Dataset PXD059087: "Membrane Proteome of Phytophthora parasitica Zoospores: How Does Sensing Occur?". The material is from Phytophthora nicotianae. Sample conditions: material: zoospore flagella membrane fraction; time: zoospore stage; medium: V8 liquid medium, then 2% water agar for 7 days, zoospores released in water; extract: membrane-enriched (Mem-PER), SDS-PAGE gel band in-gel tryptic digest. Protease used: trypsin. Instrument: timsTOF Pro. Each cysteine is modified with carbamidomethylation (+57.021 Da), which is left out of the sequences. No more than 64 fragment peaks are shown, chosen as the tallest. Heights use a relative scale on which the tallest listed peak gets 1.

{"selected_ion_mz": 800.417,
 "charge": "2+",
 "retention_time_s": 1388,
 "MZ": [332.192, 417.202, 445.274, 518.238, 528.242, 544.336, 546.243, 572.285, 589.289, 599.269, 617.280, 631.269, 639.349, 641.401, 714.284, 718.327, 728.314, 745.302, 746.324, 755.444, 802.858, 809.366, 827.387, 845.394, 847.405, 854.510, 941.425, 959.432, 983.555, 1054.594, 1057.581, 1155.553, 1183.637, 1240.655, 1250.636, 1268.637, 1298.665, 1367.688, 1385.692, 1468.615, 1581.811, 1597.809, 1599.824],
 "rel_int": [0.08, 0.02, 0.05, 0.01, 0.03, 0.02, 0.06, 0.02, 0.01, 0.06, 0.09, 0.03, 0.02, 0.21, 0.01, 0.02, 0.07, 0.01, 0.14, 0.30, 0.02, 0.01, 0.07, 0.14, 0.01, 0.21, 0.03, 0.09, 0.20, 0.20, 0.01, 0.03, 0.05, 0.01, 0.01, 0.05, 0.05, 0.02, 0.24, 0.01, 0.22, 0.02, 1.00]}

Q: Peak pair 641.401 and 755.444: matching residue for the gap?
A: The difference is 114.043, which corresponds to asparagine (N), residue mass 114.043.

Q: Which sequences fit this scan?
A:
1. TLSDEAEVNPVIGQK - 99%

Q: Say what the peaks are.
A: prec 1599.824, y7 755.444, y13 1385.692, y8 854.510, y6 641.401, y10 1054.594, y9 983.555, b8 845.394, b7 746.324, b9 959.432, b6 617.280, y3 332.192, b7-18 728.314, b8-18 827.387, b6-18 599.269, b5 546.243, y12 1298.665, b12 1268.637, y11 1183.637, y4 445.274, b9-18 941.425, b11 1155.553, y13-18 1367.688, b4 417.202, a7 718.327, a6 589.289, b12-18 1250.636, a12 1240.655

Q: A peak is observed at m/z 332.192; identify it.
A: The signal at m/z 332.192 is annotated y3: the last 3 residues (GQK), charge 1+.

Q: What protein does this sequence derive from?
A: G-protein alpha subunit 1 (AM587_10017707, A0A0W8AZ82), residues 111 to 125 (other genes whose proteins hold it: 2).